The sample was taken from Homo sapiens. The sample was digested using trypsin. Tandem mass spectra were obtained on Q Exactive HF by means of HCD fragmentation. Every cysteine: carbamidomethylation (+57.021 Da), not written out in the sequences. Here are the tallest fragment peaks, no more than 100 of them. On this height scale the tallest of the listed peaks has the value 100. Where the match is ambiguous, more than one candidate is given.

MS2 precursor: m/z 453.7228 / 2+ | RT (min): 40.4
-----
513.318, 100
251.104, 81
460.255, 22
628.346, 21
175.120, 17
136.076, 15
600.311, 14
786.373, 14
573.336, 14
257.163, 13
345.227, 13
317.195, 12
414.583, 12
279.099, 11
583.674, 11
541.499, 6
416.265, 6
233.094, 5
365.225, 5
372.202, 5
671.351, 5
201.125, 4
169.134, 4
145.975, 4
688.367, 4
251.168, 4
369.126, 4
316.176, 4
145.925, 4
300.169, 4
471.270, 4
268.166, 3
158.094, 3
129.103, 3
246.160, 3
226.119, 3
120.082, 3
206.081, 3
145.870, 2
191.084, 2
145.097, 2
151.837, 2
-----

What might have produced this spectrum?
DYDPVAAR, 99%

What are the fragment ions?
{"136.076": "immonium Y", "158.094": "y1-NH3", "175.120": "y1", "246.160": "y2", "251.104": "a2", "257.163": "y5++", "268.166": "internal PVA", "279.099": "b2", "300.169": "y3-NH3", "317.195": "y3", "416.265": "y4", "513.318": "y5", "628.346": "y6"}

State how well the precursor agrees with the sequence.
Taking 453.7194 as the calculated m/z, the error equals +7.4 ppm.

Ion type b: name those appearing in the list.
b2.

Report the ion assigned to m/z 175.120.
The ion at m/z 175.120 is y1, corresponding to the last residue (R), charge 1+.

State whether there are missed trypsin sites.
Missed sites: 0.